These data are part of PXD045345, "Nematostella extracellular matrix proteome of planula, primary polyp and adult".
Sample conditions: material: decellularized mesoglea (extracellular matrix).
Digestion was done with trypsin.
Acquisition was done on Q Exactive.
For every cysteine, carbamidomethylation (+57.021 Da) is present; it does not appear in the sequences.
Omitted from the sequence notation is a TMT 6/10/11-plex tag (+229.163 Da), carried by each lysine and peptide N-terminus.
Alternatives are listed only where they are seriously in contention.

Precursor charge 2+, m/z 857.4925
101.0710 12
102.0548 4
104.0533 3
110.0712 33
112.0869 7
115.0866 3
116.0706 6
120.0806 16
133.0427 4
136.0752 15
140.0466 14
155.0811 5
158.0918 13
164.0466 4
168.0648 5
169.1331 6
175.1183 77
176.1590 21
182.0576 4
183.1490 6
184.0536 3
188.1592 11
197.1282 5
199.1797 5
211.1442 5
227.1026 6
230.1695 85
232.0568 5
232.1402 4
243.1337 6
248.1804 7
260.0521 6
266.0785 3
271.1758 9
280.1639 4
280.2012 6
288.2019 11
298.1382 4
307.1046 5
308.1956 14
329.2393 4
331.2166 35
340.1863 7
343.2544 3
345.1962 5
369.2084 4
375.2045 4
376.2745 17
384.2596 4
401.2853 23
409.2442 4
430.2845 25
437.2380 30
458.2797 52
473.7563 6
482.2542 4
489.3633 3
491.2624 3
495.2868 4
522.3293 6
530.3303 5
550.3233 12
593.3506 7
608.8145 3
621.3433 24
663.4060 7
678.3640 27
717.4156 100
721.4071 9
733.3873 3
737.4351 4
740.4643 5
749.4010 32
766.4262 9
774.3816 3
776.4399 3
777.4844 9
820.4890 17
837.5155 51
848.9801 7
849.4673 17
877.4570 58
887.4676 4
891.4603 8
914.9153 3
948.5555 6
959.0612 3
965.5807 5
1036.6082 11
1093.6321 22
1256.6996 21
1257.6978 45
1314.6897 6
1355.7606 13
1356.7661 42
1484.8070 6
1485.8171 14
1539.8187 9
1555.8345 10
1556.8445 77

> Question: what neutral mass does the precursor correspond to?
The calculation (m/z − 1.00728) × 2 returns 1712.970 Da.

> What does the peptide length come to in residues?
Its length is 13 residues.

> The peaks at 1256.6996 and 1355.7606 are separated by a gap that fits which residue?
The gap is 99.0610, which matches valine (V), residue mass 99.0684.

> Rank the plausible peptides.
EVYGAQPPIELLR
Posterior probability: 95%
Alternatives: EVYGAQPPIEILR [5%]

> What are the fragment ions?
101.0710  immonium Q
102.0548  immonium E
112.0869  immonium R-NH3
136.0752  immonium Y
158.0918  y1-NH3
175.1183  y1
183.1490  PI-CO internal
211.1442  PI internal
230.1695  whole tag
243.1337  IE internal
271.1758  y2-NH3
288.2019  y2
308.1956  PPI internal
331.2166  a1
340.1863  PIE internal
384.2596  y3-NH3
401.2853  y3
430.2845  a2
437.2380  PPIE internal
458.2797  b2
530.3303  y4
550.3233  PPIEL internal
593.3506  a3
621.3433  b3
663.4060  PPIELL internal
678.3640  b4
721.4071  a5
740.4643  y6
749.4010  b5
820.4890  y7-NH3
837.5155  y7
848.9801  parent-NH3++
849.4673  a6
877.4570  b6
948.5555  y8-NH3
965.5807  y8
1036.6082  y9
1093.6321  y10
1256.6996  y11
1355.7606  y12

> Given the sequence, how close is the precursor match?
The calculated m/z equals 857.4905; accordingly, the error equals +2.4 ppm.

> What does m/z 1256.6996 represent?
m/z: 1256.6996 | Ion: y11 | Description: the last 11 residues (YGAQPPIELLR), charge 1+

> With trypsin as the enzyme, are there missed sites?
Missed sites: 0.